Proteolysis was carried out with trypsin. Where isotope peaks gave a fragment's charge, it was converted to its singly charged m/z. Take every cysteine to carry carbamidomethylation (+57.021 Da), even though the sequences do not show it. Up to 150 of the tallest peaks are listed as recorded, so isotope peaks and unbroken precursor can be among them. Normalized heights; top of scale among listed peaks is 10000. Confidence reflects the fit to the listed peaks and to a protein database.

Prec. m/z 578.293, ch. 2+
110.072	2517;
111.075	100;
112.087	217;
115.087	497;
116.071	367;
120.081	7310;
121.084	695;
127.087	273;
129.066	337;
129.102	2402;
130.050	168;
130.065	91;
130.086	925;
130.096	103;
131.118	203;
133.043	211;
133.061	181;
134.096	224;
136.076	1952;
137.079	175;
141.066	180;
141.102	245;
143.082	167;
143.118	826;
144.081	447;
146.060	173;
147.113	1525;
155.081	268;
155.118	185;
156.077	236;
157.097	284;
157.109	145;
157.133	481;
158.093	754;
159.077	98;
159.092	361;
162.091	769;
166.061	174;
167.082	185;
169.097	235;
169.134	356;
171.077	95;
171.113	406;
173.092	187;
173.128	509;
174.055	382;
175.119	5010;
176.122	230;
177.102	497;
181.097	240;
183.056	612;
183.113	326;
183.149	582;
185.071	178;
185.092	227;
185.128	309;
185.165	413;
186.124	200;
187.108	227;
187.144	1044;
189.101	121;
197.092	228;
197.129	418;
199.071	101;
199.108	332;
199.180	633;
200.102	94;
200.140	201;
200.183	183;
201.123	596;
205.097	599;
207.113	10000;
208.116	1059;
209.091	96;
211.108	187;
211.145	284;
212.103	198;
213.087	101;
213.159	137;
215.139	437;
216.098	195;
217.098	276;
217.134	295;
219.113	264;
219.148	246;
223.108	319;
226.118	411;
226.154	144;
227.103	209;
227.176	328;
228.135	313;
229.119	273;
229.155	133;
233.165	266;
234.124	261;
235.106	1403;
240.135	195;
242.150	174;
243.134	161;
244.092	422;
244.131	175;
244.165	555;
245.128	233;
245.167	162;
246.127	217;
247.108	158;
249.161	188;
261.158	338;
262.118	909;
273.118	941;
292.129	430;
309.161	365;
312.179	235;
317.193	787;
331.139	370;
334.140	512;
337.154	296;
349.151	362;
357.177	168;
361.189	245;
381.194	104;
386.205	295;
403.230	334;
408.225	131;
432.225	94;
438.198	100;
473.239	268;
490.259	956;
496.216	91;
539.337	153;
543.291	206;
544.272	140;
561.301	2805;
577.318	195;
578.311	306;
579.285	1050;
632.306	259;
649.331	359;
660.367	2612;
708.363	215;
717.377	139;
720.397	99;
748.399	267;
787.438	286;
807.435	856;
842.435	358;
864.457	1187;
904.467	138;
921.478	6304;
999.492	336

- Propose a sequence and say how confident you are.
  SFGGFVASLDR
Match confidence: 99%

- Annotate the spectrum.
  207.11	a2
120.08	imm(F)
921.48	y9
175.12	y1
561.30	y5
660.37	y6
235.11	b2
864.46	y8
208.12	a2 isotope
490.26	y4
273.12	y2-NH3
262.12	int(FGG)
807.44	y7
143.12	int(VA-CO)
158.09	y1-NH3
121.08	imm(F) isotope
205.10	int(FG)
201.12	int(SL)
173.13	int(SL-CO)
177.10	int(FG-CO)
292.13	b3
171.11	int(VA)
331.14	b4-H2O
349.15	b4
403.23	y3
183.11	int(SL-H2O)
386.21	y3-NH3
217.10	b2-H2O
229.12	int(LD)
473.24	y4-NH3
361.19	int(GGFV)
176.12	y1 isotope
112.09	imm(R-NH3)
543.29	y5-H2O
141.07	int(AS-H2O)
157.11	y1-H2O
544.27	y5-NH3
159.08	int(AS)
496.22	b5

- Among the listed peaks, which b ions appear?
  b2, b3, b4 and b5.